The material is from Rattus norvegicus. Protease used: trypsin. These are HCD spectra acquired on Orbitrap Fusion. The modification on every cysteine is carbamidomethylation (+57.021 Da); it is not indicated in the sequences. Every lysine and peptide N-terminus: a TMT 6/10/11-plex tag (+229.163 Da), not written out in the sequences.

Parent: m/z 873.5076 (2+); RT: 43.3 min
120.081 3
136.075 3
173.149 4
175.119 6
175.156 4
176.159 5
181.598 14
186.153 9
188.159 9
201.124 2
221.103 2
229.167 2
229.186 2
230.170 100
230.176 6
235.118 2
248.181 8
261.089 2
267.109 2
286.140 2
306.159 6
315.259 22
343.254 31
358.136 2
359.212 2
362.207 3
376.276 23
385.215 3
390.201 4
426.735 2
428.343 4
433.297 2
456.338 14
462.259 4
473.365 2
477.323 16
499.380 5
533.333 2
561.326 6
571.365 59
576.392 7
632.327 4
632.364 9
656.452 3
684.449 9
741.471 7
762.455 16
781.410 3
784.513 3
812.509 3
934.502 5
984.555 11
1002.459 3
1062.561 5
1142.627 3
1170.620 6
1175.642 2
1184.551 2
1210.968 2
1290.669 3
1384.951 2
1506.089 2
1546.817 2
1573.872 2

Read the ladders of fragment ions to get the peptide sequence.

The precursor appears at m/z 873.5076 with charge 2+; its neutral mass is 1745.001 Da.

y ions, from the C-terminus, starting at water plus a proton (19.018):
y1 376.276: +357.258 = K(+229.16)
y2 477.323: +101.047 = T
y3 576.392: +99.069 = V
y(n) 762.455: +186.063 = tentatively W, or A + D, or E + G, order unknown
y(n) 934.502: +172.047 = tentatively D + G, order unknown
y(n) 1062.561: +128.059 = tentatively Q, or A + G, order unknown
y(n) 1175.642: +113.081 = L/I
y(n) 1290.669: +115.027 = D
Difference between MH+ and the last y ion: 455.34 = a gap consistent with L/I + L/I, after taking off the terminal +229.16

b fragments, read from the N-terminus, starting with one proton (1.007):
b1 343.254: +342.247 = L/I with the terminal +229.16
b2 456.338: +113.084 = L/I
b3 571.365: +115.027 = D
b4 684.449: +113.084 = L/I
b5 741.471: +57.022 = G
b6 812.509: +71.038 = A
b8 984.555: +172.046 = tentatively D + G, order unknown
b(n) 1170.620: +186.065 = tentatively W, or A + D, or E + G, order unknown
Spacing between the final b ion and MH+ minus water: 557.38 = a gap, not read here

So far the sequence reads LLDLGA[172.046 Da][186.065 Da]VTK, with masses in place of the unread parts. Read L as L or I.

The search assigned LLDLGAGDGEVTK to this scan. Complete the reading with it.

172.046 = GD (calculated 172.048)
186.065 = GE (calculated 186.064)
The whole peptide comes to 1744.998 Da, against 1745.001 measured.

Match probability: 99%
Peak annotations:
230.17,cleaved tag
571.37,b3
343.25,b1
376.28,y1
315.26,a1
477.32,y2
762.46,y5
456.34,b2
984.56,b8
684.45,b4
741.47,b5
576.39,y3
1170.62,b10
934.50,y7
1062.56,y9
428.34,a2
1290.67,y11
784.51,a6
812.51,b6
1142.63,a10
656.45,a4
286.14,int. DLG
201.12,int. VT
1175.64,y10